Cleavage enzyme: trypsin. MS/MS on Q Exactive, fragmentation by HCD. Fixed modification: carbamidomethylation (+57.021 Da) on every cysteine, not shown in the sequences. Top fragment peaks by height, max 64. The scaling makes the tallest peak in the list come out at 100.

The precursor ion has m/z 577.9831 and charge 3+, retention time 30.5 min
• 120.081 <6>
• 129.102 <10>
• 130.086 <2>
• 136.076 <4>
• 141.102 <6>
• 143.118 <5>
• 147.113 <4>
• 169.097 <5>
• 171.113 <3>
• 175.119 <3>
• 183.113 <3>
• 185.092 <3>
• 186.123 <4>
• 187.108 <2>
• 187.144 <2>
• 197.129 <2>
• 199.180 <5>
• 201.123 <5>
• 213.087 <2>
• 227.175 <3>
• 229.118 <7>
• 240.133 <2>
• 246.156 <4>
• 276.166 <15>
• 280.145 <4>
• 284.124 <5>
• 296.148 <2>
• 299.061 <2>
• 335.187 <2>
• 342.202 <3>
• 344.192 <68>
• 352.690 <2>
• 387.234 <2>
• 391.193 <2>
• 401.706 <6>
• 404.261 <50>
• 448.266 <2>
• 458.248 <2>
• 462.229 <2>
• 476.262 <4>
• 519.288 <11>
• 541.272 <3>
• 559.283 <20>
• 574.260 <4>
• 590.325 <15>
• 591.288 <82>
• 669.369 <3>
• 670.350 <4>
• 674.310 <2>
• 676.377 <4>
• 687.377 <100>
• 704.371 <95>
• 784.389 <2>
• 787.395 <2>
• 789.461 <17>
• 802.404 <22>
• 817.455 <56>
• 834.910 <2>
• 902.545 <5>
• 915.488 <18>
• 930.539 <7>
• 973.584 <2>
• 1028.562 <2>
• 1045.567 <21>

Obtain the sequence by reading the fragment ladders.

Charge 3+ and m/z 577.9831 put the neutral mass of the precursor at 1730.927 Da.

The y series is read from the C-terminus and starts from water plus a proton (19.018):
y1 147.113: +128.095 = K
y3 404.261: +257.148 = a gap that may be E + K, or R + T (this step gives no order)
y4 519.288: +115.027 = D
y5 590.325: +71.037 = A
y6 687.377: +97.052 = P
y7 802.404: +115.027 = D
y8 915.488: +113.084 = L/I
What is left from the last y ion to MH+: 816.45 = a gap, not read here

Start at 1.007 (a proton) and follow the b series from the N-terminus:
b? 476.262: +475.255 = a gap, not read here
b? 591.288: +115.026 = D
b? 704.371: +113.083 = L/I
b? 817.455: +113.084 = L/I
b? 930.539: +113.084 = L/I
b? 1045.567: +115.028 = D

From these steps alone: [475.255]DLLLDPAD[257.148]K. L is written for L/I.

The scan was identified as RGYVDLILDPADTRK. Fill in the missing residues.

RGYV weighs 475.254, for the gap of 475.255.
TR weighs 257.149, for the gap of 257.148.
Its calculated mass is 1730.932 Da, and the precursor gives 1730.927.

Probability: 0.99
Peak labels: y1-H2O at 129.102, y1-NH3 at 130.086, Y immonium at 136.076, PA-CO internal at 141.102, y1 at 147.113, PA internal at 169.097, DP-CO internal at 185.092, LI-CO internal at 199.180, DL-CO internal at 201.123, DP internal at 213.087, LI internal at 227.175, DL internal at 229.118, DPA internal at 284.124, b5^2+ at 296.148, y6-H2O^2+ at 335.187, DLI internal at 342.202, y6^2+ at 344.192, b6^2+ at 352.690, y3-NH3 at 387.234, y7^2+ at 401.706, y3 at 404.261, a4 at 448.266, y8^2+ at 458.248, b4 at 476.262, y4 at 519.288, PADTR internal at 541.272, b5-NH3 at 574.260, y5 at 590.325, b5 at 591.288, y6-H2O at 669.369, y6-NH3 at 670.350, a6 at 676.377, y6 at 687.377, b6 at 704.371, y7-H2O at 784.389, a7 at 789.461, y7 at 802.404, b7 at 817.455, a8 at 902.545, y8 at 915.488, b8 at 930.539, b9 at 1045.567